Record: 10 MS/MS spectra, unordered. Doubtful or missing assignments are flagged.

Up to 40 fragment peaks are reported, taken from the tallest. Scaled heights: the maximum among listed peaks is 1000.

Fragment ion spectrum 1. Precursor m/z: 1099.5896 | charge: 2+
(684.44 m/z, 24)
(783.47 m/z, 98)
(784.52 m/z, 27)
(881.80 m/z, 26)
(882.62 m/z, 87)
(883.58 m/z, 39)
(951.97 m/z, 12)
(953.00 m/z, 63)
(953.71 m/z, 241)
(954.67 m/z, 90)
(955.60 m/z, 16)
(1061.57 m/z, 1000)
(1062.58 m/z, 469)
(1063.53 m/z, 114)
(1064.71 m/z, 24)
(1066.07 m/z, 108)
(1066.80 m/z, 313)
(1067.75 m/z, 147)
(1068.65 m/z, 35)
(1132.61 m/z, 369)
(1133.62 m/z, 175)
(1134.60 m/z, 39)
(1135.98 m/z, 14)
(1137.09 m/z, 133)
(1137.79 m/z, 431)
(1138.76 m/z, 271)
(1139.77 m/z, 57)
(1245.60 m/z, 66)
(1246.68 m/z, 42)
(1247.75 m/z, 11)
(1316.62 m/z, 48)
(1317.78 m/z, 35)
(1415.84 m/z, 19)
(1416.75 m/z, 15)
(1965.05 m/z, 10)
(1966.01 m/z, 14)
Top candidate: [+43.0058]-LSVLDLVVALAPC[+57.0215]ADEAAISK 40%
Observed mass: 2197.165 Da
Fragment ions:
b6: 684.44
b7: 783.47
b7 M+1: 784.52
b8: 882.62
b8 M+1: 883.58
b9: 953.71
b9 M+1: 954.67
y10: 1061.57
y10 M+1: 1062.58
b10: 1066.80
b10 M+1: 1067.75
y11: 1132.61
y11 M+1: 1133.62
b11: 1137.79
b11 M+1: 1138.76
y12: 1245.60
y12 M+1: 1246.68
y13: 1316.62
y13 M+1: 1317.78
y14: 1415.84
y14 M+1: 1416.75
b19: 1965.05
b19 M+1: 1966.01

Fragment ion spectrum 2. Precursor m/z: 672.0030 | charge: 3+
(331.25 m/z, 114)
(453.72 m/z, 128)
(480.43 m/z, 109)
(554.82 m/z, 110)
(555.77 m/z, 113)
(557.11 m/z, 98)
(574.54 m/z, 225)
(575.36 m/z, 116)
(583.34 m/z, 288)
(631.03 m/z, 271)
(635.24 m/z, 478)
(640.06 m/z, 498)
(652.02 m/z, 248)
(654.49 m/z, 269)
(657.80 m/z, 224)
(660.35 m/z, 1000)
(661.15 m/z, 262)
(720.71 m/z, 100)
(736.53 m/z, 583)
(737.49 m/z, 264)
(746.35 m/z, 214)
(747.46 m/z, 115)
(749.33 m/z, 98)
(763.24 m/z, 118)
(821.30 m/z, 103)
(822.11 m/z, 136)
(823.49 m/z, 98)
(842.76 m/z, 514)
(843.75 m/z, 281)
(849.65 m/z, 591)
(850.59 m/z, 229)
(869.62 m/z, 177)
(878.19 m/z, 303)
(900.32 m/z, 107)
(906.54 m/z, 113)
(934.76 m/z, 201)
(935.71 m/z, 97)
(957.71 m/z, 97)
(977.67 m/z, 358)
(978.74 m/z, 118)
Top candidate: LEGRVIT[+79.9663]ADEYLENALK 45%
Observed mass: 2012.987 Da
Fragment ions:
y3: 331.25
y5: 574.54
b13-H3PO4 2+: 736.53
b14 2+: 842.76
b7: 849.65
b15 2+: 878.19
b16 2+: 934.76

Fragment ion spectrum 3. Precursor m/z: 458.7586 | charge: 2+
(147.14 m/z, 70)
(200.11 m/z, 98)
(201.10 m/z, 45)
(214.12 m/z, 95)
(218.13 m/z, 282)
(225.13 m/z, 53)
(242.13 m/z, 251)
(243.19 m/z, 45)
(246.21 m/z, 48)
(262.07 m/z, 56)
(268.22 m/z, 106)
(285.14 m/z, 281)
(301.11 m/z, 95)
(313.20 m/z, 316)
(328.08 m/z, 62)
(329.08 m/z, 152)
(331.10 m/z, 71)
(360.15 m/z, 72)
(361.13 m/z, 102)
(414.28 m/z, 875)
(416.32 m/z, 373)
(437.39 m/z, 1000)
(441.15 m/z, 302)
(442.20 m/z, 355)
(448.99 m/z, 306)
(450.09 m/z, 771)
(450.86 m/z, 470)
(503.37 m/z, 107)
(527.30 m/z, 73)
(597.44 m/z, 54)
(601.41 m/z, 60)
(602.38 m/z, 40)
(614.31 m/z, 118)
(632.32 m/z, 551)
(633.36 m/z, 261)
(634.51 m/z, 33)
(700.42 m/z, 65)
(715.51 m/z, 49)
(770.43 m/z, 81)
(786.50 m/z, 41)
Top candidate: [+57.0215]-VQELKDK 55%
Observed mass: 915.503 Da
Fragment ions:
y1: 147.14
y2: 262.07
b2-NH3: 268.22
b2: 285.14
b3: 414.28
p-H2O 2+: 450.09
y4: 503.37
b4: 527.30
y5-H2O: 614.31
y5: 632.32
y5 M+1: 633.36
b6: 770.43

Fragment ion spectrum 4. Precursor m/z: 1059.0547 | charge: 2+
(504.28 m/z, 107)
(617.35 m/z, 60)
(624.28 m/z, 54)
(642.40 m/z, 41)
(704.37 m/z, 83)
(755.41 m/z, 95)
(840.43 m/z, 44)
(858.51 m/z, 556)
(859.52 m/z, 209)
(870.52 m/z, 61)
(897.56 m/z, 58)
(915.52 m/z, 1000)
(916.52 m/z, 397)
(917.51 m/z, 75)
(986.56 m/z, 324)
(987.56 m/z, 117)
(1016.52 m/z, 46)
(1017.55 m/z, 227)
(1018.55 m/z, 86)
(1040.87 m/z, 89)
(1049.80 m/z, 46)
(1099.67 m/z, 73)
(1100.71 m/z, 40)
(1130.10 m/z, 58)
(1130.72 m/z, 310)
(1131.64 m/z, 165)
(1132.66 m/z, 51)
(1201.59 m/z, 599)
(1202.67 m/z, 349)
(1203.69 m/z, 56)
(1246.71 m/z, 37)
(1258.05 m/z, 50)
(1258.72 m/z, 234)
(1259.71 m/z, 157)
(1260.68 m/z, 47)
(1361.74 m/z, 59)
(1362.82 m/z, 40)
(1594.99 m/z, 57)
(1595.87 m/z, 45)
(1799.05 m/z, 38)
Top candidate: [+43.0058]-SLLQSALDFLAGPGSLGGASGR 40%
Observed mass: 2116.095 Da
Fragment ions:
y6: 504.28
y7: 617.35
y8: 704.37
y10-H2O: 840.43
y10: 858.51
y10 M+1: 859.52
y11-H2O: 897.56
y11: 915.52
y11 M+1: 916.52
y12: 986.56
y12 M+1: 987.56
b9: 1018.55
y13: 1099.67
y13 M+1: 1100.71
b10: 1131.64
b10 M+1: 1132.66
y14: 1246.71
b12: 1259.71
b12 M+1: 1260.68
y15: 1361.74
y15 M+1: 1362.82
b19: 1799.05

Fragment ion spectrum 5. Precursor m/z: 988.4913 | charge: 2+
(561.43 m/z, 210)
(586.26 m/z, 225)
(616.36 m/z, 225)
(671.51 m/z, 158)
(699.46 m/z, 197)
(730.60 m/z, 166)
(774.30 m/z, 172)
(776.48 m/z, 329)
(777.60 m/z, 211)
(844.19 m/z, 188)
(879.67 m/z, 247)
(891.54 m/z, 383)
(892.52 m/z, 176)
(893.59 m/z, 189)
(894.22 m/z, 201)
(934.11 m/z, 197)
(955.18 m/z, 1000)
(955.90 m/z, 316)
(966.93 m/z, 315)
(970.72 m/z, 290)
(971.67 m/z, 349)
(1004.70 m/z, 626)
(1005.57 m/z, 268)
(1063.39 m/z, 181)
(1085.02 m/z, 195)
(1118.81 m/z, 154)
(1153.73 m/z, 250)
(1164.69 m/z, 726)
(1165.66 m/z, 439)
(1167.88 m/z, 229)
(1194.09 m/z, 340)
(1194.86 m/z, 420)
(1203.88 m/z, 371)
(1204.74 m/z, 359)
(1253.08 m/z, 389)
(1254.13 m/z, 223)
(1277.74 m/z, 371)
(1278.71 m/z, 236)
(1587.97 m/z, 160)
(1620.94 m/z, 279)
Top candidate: [+57.0215]-WLNDLLC[+57.0215]LDC[+57.0215]LNITR 70%
Observed mass: 1974.968 Da
Fragment ions:
b4: 586.26
y5: 616.36
a5: 671.51
b5: 699.46
y6: 776.48
y6 M+1: 777.60
y7: 891.54
y7 M+1: 892.52
y8: 1004.70
y8 M+1: 1005.57
y9: 1164.69
y9 M+1: 1165.66
y10: 1277.74
y10 M+1: 1278.71
b12: 1587.97

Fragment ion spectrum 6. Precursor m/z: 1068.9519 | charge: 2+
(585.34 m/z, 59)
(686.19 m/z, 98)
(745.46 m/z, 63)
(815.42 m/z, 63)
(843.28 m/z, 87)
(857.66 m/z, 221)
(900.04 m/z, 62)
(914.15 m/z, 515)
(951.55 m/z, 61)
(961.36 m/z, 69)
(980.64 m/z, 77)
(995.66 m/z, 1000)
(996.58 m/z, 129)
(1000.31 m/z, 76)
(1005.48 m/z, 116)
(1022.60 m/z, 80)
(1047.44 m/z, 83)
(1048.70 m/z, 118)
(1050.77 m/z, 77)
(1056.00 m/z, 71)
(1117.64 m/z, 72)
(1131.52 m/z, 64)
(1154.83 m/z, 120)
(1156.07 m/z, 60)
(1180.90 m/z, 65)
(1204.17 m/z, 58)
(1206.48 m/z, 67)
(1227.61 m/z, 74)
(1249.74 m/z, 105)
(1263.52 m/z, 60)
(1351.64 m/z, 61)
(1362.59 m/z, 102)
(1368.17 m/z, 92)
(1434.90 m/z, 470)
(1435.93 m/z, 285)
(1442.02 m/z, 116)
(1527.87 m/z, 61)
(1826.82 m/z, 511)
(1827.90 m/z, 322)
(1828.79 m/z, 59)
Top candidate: unidentified
Observed mass: 2135.889 Da

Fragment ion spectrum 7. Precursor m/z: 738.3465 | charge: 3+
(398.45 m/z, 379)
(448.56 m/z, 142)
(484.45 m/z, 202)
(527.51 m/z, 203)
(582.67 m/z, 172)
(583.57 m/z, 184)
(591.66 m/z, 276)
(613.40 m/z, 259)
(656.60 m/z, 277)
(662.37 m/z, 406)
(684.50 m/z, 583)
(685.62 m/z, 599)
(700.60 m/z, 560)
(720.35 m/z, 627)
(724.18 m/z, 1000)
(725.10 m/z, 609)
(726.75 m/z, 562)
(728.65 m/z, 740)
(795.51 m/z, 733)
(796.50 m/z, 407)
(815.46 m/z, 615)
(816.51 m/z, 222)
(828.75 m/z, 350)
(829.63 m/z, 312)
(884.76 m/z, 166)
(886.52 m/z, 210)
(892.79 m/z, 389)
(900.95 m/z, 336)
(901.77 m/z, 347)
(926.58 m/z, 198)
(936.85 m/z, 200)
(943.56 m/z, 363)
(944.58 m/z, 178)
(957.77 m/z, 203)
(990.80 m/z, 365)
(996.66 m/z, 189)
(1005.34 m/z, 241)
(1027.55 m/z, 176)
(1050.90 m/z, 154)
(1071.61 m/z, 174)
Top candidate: [+43.0058]-ADAEKAQEQQQQMAELHSK 75%
Observed mass: 2212.018 Da
Fragment ions:
y4: 484.45
y9-H2O 2+: 527.51
y5: 613.40
y17 3+: 662.37
y6: 684.50
y7: 815.46
y7 M+1: 816.51
y14 2+: 828.75
b8: 886.52
y15 2+: 892.79
y8-NH3: 926.58
y8: 943.56
y8 M+1: 944.58
b17 2+: 990.80
y9: 1071.61

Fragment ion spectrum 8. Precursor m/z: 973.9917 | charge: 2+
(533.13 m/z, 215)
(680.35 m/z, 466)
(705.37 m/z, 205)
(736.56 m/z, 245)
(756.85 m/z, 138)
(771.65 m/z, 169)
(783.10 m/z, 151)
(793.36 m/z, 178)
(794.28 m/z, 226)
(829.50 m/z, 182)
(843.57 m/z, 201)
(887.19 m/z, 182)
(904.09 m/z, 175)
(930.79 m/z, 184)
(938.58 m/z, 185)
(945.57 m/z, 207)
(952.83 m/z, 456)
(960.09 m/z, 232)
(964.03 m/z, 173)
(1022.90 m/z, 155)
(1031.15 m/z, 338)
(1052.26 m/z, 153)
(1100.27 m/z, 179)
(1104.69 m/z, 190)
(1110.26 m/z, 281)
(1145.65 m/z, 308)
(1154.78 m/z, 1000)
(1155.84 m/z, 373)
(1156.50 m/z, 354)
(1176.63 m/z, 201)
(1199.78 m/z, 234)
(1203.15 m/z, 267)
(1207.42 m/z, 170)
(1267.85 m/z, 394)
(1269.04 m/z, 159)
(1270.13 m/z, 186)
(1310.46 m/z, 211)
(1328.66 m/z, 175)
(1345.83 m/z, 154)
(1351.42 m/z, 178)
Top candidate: [+43.0058]-MDADGFLPITLIASFHR 90%
Elemental formula: C88H135N23O25S
Share of listed intensity explained: 41%
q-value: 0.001
Observed mass: 1945.969 Da
Order not fixed by the main ion series: M1-D2, P8-T10, L11-R17
Fragment ions:
b5: 533.13
b6: 680.35
y13 2+: 736.56
b7: 793.36
y14 2+: 794.28
y15 2+: 829.50
y7: 843.57
y16 2+ or b16 2+: 887.19
b10: 1104.69
y10: 1154.78
y10 M+1: 1155.84
y11: 1267.85
y11 M+1: 1269.04

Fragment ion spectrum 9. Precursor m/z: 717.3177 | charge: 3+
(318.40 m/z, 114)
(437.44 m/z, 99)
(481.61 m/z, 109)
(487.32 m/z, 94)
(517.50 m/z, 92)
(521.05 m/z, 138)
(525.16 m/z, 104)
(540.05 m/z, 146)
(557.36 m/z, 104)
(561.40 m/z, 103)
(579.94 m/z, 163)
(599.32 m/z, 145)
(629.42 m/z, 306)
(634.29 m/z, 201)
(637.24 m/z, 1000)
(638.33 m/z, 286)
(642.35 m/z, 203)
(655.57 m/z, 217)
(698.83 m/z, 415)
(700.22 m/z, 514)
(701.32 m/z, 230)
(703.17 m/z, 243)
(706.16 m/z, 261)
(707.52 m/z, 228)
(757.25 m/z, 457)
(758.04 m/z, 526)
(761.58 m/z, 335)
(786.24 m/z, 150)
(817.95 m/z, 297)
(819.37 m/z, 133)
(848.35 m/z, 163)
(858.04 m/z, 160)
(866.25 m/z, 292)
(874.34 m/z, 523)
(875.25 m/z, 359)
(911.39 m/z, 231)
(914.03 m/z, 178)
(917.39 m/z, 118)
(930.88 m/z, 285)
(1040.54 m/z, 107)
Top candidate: C[+57.0215]EEC[+57.0215]GK[+43.0058]AFNTSSHLTTHK 30%
Observed mass: 2148.931 Da
Fragment ions:
b9-H2O 2+: 561.40
y5: 599.32
y11 2+: 637.24
b12-H2O 2+: 698.83
y13 2+: 758.04
b15-H2O 2+: 874.34
y16 2+: 930.88

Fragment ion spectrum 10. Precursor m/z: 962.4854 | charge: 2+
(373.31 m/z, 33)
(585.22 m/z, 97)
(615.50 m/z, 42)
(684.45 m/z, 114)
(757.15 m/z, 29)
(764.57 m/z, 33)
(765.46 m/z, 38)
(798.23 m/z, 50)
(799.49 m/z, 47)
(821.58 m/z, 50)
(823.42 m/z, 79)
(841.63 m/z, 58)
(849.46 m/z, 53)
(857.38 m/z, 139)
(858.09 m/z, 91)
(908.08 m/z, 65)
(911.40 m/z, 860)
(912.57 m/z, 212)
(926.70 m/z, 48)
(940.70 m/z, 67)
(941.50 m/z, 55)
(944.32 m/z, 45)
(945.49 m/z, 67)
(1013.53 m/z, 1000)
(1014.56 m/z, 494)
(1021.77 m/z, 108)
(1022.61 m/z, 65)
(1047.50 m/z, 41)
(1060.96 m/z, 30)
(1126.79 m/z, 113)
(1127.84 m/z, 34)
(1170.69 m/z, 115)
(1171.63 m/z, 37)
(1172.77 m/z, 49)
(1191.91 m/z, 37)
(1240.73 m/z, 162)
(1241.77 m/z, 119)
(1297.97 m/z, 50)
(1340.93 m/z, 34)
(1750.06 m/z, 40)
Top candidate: C[+57.0215]LAQ[-17.0265]EVNIPDWIVDLR 35%
Observed mass: 1922.956 Da
Fragment ions:
b5: 585.22
y5: 615.50
b6: 684.45
b7: 798.23
b8: 911.40
b8 M+1: 912.57
y8: 1013.53
y8 M+1: 1014.56
y9: 1126.79
y9 M+1: 1127.84
y10: 1240.73
y10 M+1: 1241.77
b15: 1750.06

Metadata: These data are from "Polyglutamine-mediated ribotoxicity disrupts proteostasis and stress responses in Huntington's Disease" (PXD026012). Species listed for the study: Homo sapiens and Mus musculus. The study asks how polyglutamine-expanded huntingtin disrupts translation, leading to ribosome pausing, collisions and eIF5A depletion in Huntington's disease models. Proteomics was done on isolated polysomes, including RNase-digested polysomes, and on detergent-resistant aggregate fractions from HD mouse brain and cultured cells. Cleaved with trypsin. Fragments were measured at unit resolution, so match them within 0.5 m/z.